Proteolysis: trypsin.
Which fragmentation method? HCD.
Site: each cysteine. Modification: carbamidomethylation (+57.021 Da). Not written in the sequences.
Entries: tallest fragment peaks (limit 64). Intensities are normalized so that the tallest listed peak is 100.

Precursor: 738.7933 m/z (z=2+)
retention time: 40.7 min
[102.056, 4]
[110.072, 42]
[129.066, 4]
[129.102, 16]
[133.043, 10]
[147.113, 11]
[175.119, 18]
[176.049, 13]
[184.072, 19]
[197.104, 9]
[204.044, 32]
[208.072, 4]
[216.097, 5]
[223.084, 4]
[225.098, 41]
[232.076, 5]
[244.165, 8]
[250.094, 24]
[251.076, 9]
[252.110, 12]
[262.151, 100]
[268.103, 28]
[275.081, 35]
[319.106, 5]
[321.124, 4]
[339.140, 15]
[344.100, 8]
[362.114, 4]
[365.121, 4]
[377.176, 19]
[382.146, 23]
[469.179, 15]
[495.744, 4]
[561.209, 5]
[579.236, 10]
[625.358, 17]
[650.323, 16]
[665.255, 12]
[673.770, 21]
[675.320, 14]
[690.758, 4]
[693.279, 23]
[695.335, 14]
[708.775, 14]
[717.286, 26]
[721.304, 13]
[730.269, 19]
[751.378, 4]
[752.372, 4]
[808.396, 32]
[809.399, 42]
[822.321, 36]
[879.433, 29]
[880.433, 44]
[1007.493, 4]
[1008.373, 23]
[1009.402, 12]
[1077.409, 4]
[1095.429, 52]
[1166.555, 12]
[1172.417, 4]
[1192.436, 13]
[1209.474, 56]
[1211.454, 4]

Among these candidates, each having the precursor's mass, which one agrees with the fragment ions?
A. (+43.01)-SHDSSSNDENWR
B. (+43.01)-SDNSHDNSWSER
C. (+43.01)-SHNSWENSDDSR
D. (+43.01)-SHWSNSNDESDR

C.

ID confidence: 99%
Fragment ions: Imm-E at 102.056; Imm-H at 110.072; y(1) at 175.119; b(2)-18 at 250.094; int HN at 252.110; y(2) at 262.151; b(2) at 268.103; int HNS at 339.140; b(3)-17 at 365.121; y(3) at 377.176; b(3) at 382.146; b(4) at 469.179; y(5) at 579.236; y(11)-17^2 at 665.255; y(11)^2 at 673.770; y(6) at 693.279; precursor-17^2 at 730.269; y(7) at 822.321; y(9) at 1095.429; y(10) at 1209.474